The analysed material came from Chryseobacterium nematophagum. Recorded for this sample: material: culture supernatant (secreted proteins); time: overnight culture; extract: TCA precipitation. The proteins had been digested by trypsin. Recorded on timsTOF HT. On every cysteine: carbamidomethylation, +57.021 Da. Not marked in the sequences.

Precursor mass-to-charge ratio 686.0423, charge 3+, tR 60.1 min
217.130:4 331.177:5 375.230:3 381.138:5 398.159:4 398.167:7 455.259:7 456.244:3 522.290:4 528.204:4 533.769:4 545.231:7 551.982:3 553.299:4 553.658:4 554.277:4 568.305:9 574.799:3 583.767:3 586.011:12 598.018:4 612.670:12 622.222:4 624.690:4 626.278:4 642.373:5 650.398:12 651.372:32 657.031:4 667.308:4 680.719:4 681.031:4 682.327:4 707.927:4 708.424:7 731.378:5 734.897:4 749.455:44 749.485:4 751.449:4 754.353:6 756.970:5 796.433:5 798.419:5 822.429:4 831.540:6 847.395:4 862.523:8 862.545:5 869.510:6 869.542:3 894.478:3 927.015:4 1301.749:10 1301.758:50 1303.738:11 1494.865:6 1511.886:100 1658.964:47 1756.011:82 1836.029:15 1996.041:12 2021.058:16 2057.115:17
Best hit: ADNPFPLPVDQIVFDKLK - 90%
Modified residues: none; Elemental formula: C97H150N22O27; Calculated monoisotopic mass: 2055.1041 Da; Precursor error: +0.5 ppm; Bonds covered: 8 of 17; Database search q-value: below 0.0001; Protein: NUDIX hydrolase (D1632_09770, A0A3M7LAW0); Protein positions: 117-134; Measured neutral mass: 2055.105 Da; Order taken from the database: A1-N3, P8-Q11, F14-K18
Peak labels: y5 (650.40); y6 (749.46); y6 2+ (375.23); y7 (862.55); y11 (1301.75); y11 2+ (651.37); y12 2+ (707.93); y13 (1511.89); y14 (1658.96); y15 (1756.01); y15 3+ (586.01); b4 (398.17); b5 (545.23); y11-H2O 2+ (642.37); y13-NH3 (1494.87); y15-H2O 2+ (869.51); y16-NH3 2+ (927.02); b4-NH3 (381.14); b5-NH3 (528.20); int VDQI (456.24); int PLPVD (522.29); int PVDQI (553.30)